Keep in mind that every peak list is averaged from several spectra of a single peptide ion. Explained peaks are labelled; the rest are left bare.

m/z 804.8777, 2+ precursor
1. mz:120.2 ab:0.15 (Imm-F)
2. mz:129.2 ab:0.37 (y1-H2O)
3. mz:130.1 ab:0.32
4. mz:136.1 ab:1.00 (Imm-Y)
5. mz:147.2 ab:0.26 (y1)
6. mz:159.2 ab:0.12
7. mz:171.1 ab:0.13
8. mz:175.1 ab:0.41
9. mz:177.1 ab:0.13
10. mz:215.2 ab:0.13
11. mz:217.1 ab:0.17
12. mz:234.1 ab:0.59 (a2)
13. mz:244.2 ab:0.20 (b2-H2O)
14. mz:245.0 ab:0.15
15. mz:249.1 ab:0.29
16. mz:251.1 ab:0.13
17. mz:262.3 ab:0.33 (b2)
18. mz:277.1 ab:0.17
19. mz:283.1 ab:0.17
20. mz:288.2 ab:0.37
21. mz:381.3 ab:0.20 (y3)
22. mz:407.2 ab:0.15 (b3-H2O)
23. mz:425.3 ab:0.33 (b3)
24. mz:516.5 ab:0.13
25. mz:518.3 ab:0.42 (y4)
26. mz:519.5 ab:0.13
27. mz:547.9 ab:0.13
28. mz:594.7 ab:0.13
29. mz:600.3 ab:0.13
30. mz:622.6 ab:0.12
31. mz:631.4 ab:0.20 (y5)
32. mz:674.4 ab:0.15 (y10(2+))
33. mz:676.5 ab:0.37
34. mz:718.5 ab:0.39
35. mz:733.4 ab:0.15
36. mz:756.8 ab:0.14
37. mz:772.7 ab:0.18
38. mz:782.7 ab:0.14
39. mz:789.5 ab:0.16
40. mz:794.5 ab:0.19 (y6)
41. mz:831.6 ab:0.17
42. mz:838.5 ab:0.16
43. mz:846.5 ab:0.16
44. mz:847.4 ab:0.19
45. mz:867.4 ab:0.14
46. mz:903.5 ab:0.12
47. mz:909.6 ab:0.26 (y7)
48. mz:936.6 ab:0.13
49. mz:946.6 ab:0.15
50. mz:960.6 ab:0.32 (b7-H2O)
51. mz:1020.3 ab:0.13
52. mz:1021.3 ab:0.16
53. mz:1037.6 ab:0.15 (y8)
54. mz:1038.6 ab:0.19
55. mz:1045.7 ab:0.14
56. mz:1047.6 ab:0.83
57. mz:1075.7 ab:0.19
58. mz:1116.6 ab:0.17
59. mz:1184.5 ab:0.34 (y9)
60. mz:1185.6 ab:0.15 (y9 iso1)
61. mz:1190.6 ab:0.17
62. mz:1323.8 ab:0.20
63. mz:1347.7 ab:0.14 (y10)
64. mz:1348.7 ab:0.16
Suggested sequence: NFYFQDYIHAYK - near certain
Theoretical neutral mass: 1607.7409 Da
Order not fixed by the main ion series: N1-F2, A10-Y11

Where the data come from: Taxonomy: Zea mays. MS2 fragmentation method: HCD. MS2 resolution: low (0.5 m/z tolerance).